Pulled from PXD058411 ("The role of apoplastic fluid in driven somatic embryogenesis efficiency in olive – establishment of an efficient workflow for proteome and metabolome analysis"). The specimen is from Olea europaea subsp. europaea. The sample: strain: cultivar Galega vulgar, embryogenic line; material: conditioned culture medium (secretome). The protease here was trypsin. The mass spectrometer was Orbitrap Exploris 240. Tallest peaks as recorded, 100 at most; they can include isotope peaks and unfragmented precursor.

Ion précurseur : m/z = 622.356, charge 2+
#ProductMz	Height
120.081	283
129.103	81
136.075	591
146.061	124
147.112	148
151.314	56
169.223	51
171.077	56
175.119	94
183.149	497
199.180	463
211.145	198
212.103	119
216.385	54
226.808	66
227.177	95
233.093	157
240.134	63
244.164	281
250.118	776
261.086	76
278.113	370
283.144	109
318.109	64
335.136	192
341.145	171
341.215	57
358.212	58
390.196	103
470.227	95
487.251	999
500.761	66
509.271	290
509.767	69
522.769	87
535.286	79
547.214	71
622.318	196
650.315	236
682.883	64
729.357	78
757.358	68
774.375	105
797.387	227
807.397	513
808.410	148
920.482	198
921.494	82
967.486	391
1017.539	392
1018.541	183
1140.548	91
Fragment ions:
147.112: y1+ +K
244.164: y2+ +P
535.286: y5+ +SGF
807.397: y8+ +SNA
920.482: y9+ +L
1017.539: y10+ +P
509.271: y10++
227.177: b2+ +II
129.103: y1-H2O+
500.761: y10-NH3++
199.180: a2+
120.081: Imm-F
921.494: y9+ 13C
1018.541: y10+ 13C
Plausible peptides: {"IIPLSNASGFPK": 0.99}
Modified residues: none; Monoisotopic mass: 1242.6972 Da; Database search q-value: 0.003; Observed mass: 1242.697 Da; Order not shown by the fragments: S5-A7, S8-F10
Further peaks fit a co-eluting peptide: NYGLFYPNEK/2 at m/z 622.80, with b2+ 278.113, b3+ 335.136, y3+ 390.196, y4+ 487.251, y5+ 650.315, y8+ 967.486